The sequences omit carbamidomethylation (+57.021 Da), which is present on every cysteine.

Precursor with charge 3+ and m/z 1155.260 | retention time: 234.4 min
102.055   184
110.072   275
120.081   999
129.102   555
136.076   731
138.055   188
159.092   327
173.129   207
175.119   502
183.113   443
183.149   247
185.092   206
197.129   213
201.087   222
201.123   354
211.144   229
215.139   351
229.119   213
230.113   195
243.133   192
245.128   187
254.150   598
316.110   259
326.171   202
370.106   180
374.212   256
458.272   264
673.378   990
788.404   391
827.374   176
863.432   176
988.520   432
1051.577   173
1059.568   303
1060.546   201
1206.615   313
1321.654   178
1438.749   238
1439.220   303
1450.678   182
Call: LSAAEDPLVQSLRQELYVEDFASIDWLAQR via the M+1 peak
Certainty: probable
PTMs: none
Molecular formula: C155H240N40O50
Calculated mass: 3461.7467 Da
Bonds covered: 9 of 29
Species: Homo sapiens
Neutral mass: 3462.758 Da (M+1 peak)
Fragment matches: {"102.055": "immonium E", "120.081": "immonium F", "136.076": "immonium Y", "159.092": "immonium W", "173.129": "a2", "175.119": "y1", "183.113": "b2-H2O", "183.149": "internal-PL-CO", "201.087": "internal-AE", "201.123": "b2", "211.144": "internal-PL", "215.139": "internal-EL-CO", "229.119": "internal-VE", "230.113": "internal-SAA", "243.133": "internal-EL", "254.150": "b3-H2O", "326.171": "internal-DPL", "374.212": "y3", "673.378": "y5", "788.404": "y6", "988.520": "y8", "1206.615": "y10", "1321.654": "y11", "1438.749": "y24²⁺"}

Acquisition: Sample source (organism): Homo sapiens. Sample conditions: material: primary fibroblasts; treatment: interleukin 1-beta; extract: cytoplasmic fraction; method: Q Exactive, data-dependent, label-free. The digestion used trypsin. The fragmentation method was HCD.